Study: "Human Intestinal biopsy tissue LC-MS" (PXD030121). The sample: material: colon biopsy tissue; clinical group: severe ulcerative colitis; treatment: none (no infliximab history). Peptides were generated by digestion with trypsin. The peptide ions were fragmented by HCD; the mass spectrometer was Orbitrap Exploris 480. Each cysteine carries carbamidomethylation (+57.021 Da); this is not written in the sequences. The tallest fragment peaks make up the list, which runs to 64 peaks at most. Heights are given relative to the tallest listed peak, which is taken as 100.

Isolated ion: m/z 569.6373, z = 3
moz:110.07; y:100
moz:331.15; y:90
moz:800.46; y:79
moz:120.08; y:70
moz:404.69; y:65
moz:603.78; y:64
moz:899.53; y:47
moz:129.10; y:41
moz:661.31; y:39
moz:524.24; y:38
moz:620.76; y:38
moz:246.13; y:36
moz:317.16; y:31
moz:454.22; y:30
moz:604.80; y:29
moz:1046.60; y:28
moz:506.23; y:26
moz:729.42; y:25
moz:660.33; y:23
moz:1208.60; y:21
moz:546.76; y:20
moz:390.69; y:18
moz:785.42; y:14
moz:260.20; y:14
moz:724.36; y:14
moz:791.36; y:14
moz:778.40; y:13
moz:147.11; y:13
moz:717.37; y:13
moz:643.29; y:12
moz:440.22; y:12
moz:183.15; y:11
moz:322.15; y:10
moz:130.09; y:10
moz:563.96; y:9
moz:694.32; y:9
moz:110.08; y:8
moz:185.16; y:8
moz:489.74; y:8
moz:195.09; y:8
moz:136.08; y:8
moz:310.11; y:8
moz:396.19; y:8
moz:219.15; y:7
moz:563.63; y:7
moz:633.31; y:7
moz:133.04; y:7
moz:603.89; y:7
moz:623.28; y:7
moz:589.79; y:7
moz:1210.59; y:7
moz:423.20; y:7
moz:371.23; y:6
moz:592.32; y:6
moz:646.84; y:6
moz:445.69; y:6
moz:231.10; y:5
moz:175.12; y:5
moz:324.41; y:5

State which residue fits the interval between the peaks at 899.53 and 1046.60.
That is a gap of 147.07, so it matches phenylalanine (F) (residue mass 147.07).

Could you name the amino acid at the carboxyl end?
It is lysine (K).

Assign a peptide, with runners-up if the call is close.
1. HGDLTHFVANNLQLK - very high, 99%

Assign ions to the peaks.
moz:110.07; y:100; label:imm(H)
moz:331.15; y:90; label:b6 2+
moz:800.46; y:79; label:y7
moz:120.08; y:70; label:imm(F)
moz:404.69; y:65; label:b7 2+
moz:603.78; y:64; label:b11 2+
moz:899.53; y:47; label:y8
moz:129.10; y:41; label:y1-H2O
moz:661.31; y:39; label:b6
moz:524.24; y:38; label:b5
moz:620.76; y:38; label:?
moz:246.13; y:36; label:?
moz:317.16; y:31; label:?
moz:454.22; y:30; label:b8 2+
moz:604.80; y:29; label:?
moz:1046.60; y:28; label:y9
moz:506.23; y:26; label:b5-H2O
moz:729.42; y:25; label:y6
moz:660.33; y:23; label:b12 2+
moz:1208.60; y:21; label:?
moz:546.76; y:20; label:b10 2+
moz:390.69; y:18; label:?
moz:785.42; y:14; label:y14 2+
moz:260.20; y:14; label:y2
moz:724.36; y:14; label:b13 2+
moz:791.36; y:14; label:?
moz:778.40; y:13; label:?
moz:147.11; y:13; label:y1
moz:717.37; y:13; label:?
moz:643.29; y:12; label:b6-H2O
moz:440.22; y:12; label:?
moz:183.15; y:11; label:?
moz:322.15; y:10; label:b6-H2O 2+
moz:130.09; y:10; label:y1-NH3
moz:563.96; y:9; label:precursor-NH3 3+
moz:694.32; y:9; label:?
moz:110.08; y:8; label:?
moz:185.16; y:8; label:?
moz:489.74; y:8; label:b9 2+
moz:195.09; y:8; label:b2
moz:136.08; y:8; label:?
moz:310.11; y:8; label:b3
moz:396.19; y:8; label:?
moz:219.15; y:7; label:?
moz:563.63; y:7; label:precursor-H2O 3+
moz:633.31; y:7; label:a6
moz:133.04; y:7; label:?
moz:603.89; y:7; label:?
moz:623.28; y:7; label:?
moz:589.79; y:7; label:?
moz:1210.59; y:7; label:?
moz:423.20; y:7; label:b4
moz:371.23; y:6; label:y3-NH3
moz:592.32; y:6; label:y10 2+
moz:646.84; y:6; label:?
moz:445.69; y:6; label:?
moz:231.10; y:5; label:?
moz:175.12; y:5; label:?
moz:324.41; y:5; label:?

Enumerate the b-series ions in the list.
b2, b3, b4, b5, b6, b7, b8, b9, b10, b11, b12 and b13.

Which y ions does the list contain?
y1, y2, y6, y7, y8, y9, y10 and y14.